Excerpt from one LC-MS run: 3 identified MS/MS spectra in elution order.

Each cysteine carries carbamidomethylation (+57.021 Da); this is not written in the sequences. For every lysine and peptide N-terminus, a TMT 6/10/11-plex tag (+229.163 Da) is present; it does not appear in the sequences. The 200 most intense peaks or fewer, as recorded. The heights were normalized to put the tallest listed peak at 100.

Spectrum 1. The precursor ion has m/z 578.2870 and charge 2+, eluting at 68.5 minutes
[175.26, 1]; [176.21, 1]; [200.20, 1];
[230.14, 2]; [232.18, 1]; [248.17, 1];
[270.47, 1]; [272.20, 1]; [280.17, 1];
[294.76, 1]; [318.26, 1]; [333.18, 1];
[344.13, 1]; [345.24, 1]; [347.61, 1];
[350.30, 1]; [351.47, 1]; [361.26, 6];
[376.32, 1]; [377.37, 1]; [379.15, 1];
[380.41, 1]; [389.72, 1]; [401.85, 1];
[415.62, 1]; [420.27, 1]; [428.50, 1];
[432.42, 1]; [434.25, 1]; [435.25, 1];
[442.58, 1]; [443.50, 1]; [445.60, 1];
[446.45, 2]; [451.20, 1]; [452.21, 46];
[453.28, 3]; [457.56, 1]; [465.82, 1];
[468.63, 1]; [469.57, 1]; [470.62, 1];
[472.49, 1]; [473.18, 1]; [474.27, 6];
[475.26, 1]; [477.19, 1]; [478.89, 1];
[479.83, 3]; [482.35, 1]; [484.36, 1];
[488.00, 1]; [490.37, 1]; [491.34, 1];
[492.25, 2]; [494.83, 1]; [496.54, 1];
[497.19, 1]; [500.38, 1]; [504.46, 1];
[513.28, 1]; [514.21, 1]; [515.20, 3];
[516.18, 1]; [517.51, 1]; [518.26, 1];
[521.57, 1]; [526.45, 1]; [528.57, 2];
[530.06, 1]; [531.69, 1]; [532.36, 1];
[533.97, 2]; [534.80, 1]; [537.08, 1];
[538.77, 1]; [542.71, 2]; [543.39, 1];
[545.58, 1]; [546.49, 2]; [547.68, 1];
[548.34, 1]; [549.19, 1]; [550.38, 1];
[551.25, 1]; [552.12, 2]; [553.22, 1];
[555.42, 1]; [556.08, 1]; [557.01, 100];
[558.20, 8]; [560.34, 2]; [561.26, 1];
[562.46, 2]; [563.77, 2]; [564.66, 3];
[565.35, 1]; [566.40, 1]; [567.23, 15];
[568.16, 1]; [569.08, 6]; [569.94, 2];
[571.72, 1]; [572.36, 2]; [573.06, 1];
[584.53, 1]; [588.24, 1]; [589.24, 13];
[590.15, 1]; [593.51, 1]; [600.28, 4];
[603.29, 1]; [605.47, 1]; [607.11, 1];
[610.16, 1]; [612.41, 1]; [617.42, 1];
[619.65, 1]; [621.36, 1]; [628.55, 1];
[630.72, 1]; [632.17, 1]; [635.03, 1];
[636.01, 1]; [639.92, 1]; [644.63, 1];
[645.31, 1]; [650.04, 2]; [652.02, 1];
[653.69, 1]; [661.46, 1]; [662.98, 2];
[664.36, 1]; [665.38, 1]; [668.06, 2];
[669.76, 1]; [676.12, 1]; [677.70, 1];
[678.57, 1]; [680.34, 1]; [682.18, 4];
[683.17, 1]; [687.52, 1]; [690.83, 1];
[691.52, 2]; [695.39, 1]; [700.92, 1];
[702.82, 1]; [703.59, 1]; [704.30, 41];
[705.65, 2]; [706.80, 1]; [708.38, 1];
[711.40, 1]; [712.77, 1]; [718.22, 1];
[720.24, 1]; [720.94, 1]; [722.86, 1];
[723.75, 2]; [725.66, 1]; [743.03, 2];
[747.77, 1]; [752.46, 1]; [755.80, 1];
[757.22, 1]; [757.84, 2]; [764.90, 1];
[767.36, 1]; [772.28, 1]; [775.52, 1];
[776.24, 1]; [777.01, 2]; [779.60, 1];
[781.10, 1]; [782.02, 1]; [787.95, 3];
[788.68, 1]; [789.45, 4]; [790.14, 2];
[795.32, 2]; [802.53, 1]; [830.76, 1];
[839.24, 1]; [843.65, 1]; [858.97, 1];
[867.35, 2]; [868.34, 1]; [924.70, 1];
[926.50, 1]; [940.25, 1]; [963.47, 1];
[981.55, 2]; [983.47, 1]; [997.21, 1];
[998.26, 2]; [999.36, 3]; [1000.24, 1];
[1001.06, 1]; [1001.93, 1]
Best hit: MIN(+0.98)DYGGR [0.99]
Mods: deamidation on N3
Error: +0.1 ppm
Bond coverage: 6 of 7
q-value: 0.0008
Matched peaks: b1 (361.26), y4 (452.21), y4 iso1 (453.28), b2 (474.27), b2 iso1 (475.26), y5 (567.23), y5 iso1 (568.16), b3 (589.24), b3 iso1 (590.15), y6 (682.18), y6 iso1 (683.17), b4 (704.30), b5 (867.35), b5 iso1 (868.34), b7 (981.55)

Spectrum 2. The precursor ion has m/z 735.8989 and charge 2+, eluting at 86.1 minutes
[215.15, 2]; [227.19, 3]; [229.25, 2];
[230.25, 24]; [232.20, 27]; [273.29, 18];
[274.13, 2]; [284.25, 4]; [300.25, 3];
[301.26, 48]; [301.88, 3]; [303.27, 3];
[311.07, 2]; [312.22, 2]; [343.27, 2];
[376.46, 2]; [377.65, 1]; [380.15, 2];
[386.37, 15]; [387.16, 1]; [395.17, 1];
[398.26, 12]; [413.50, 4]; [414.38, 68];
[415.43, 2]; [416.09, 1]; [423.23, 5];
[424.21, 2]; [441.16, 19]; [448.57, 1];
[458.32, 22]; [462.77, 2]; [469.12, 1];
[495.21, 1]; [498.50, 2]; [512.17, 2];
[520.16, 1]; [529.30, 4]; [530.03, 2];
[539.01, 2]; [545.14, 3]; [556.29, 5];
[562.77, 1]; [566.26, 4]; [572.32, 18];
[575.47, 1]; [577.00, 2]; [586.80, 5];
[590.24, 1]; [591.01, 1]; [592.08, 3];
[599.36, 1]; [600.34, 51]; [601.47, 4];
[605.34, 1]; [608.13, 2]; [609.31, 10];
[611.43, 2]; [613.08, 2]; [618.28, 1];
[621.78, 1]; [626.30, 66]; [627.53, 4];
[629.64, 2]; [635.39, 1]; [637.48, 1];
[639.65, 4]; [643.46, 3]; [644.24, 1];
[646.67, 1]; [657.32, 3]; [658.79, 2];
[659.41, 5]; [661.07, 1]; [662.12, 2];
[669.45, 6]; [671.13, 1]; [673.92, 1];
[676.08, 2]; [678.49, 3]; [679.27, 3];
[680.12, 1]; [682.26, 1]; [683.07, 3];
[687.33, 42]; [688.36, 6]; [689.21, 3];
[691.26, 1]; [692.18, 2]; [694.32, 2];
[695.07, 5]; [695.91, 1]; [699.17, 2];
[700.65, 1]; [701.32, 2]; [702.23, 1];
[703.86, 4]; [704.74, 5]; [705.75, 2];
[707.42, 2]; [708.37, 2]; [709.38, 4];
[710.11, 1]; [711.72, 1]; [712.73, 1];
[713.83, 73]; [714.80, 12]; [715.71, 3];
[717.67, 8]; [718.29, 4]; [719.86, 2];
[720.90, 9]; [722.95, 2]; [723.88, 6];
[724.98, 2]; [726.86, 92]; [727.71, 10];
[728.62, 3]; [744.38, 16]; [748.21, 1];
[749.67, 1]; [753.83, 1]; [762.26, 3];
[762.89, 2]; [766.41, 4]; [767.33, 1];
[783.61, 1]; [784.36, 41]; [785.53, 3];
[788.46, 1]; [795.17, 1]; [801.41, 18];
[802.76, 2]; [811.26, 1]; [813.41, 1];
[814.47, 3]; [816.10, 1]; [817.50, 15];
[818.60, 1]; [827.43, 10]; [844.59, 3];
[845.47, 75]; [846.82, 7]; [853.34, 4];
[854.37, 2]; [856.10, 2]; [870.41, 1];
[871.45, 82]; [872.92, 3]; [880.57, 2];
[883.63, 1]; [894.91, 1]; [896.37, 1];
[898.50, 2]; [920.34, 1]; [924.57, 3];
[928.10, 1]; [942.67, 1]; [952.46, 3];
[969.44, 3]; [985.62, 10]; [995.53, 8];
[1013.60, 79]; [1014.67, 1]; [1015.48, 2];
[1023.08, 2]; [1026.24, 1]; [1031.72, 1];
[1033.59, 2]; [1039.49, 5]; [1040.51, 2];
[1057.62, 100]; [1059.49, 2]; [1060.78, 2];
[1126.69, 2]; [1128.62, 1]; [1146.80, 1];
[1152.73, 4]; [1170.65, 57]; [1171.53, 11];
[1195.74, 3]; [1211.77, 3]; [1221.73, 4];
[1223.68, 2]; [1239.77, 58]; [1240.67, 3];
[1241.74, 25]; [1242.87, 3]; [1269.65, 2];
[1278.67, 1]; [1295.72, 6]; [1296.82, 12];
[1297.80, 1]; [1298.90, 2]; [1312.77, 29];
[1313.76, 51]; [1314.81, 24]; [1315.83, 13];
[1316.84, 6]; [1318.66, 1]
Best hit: ALWSGTPAPEGR [0.99]
Mods: only the fixed ones
Error: +0.2 ppm
Bond coverage: 10 of 11
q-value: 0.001
Matched peaks: y2 (232.20), a1 (273.29), b1 (301.26), a2 (386.37), b2 (414.38), b2 iso1 (415.43), y4-NH3 (441.16), y4 (458.32), y5 (529.30), a3 (572.32), b3 (600.34), b3 iso1 (601.47), y6-NH3 (609.31), y6 (626.30), a4 (659.41), b4-H2O (669.45), b4 (687.33), b4 iso1 (688.36), y7-H2O (709.38), precursor-H2O++ (726.86), b5 (744.38), y8-H2O (766.41), y8-H2O iso1 (767.33), y8 (784.36), y8 iso1 (785.53), a6 (817.50), b6-H2O (827.43), b6 (845.47), y9 (871.45), b7-H2O (924.57), a8 (985.62), b8-H2O (995.53), b8 (1013.60), b8 iso1 (1014.67), y10-H2O (1039.49), y10 (1057.62), y11 (1170.65), y11 iso1 (1171.53), b10-H2O (1221.73), b10 (1239.77), b10 iso1 (1240.67), b11 (1296.82), b11 iso1 (1297.80)

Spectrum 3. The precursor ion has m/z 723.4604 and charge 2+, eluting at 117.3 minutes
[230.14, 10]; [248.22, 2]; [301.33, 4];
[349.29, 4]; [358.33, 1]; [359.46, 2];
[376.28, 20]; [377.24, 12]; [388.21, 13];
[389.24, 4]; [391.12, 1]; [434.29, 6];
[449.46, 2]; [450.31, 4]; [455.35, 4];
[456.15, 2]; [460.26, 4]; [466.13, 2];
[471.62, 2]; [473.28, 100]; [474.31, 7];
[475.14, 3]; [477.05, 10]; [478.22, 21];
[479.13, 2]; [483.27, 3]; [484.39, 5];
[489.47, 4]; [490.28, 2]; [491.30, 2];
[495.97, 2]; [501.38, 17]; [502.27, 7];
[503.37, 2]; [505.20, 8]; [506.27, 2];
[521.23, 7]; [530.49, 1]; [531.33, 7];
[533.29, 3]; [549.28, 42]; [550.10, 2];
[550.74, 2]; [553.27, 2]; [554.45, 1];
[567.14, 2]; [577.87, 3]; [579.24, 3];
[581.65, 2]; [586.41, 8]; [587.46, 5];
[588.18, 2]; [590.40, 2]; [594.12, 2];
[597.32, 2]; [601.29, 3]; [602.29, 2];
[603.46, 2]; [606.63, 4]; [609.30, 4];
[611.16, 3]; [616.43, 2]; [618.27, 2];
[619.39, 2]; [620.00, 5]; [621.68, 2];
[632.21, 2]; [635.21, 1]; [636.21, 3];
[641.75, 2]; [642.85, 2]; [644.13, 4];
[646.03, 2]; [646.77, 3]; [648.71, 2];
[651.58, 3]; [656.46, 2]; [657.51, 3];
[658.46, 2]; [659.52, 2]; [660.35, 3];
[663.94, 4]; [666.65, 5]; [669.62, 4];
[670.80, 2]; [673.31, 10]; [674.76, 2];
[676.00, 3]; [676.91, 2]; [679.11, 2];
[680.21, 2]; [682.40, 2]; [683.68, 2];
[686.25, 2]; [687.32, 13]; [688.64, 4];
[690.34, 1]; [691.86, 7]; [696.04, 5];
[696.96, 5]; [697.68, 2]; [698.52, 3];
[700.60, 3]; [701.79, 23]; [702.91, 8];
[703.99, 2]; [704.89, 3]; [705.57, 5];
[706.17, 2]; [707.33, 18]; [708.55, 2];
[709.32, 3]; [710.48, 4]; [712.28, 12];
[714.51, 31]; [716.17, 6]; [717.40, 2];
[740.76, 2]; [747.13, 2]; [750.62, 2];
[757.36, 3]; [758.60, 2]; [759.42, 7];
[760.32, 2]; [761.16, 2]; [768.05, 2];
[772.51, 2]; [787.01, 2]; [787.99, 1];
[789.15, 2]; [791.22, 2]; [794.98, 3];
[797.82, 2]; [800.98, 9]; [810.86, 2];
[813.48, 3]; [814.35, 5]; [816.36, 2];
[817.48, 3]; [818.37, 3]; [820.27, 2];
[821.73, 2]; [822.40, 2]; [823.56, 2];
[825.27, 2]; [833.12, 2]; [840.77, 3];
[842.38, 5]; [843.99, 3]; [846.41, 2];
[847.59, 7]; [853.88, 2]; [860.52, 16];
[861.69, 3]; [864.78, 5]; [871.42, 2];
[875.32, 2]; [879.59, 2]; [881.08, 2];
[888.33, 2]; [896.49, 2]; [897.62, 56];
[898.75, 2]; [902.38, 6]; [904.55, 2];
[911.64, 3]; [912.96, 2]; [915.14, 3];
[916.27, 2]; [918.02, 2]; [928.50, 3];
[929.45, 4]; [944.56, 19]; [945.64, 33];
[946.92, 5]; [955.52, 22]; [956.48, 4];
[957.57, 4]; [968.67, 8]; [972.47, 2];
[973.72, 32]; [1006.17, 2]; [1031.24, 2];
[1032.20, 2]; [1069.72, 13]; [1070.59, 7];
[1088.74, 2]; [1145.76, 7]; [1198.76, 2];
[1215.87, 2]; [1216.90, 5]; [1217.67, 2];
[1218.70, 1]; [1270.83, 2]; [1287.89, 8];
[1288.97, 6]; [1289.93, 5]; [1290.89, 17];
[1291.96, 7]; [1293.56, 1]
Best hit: FTAPLTIPK [0.99]
Mods: only the fixed ones
Error: +0.2 ppm
Bond coverage: 7 of 8
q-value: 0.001
Matched peaks: a1 (349.29), y1 (376.28), b1 (377.24), a2 (450.31), y2-H2O (455.35), b2-H2O (460.26), y2 (473.28), y2 iso1 (474.31), b2 (478.22), b2 iso1 (479.13), b3-H2O (531.33), b3 (549.28), b3 iso1 (550.10), y3 (586.41), y4 (687.32), precursor-H2O++ (714.51), b5 (759.42), b5 iso1 (760.32), b6 (860.52), b6 iso1 (861.69), y6 (897.62), y6 iso1 (898.75), a7 (945.64), b7-H2O (955.52), b7-H2O iso1 (956.48), y7 (968.67), b7 (973.72), y8 (1069.72)

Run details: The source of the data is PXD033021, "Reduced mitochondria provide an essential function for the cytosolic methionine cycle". Biological source: Paratrimastix pyriformis. Proteins were subjected to digestion with trypsin. Acquired on Orbitrap Fusion with CID. MS2 resolution: low (0.5 m/z tolerance).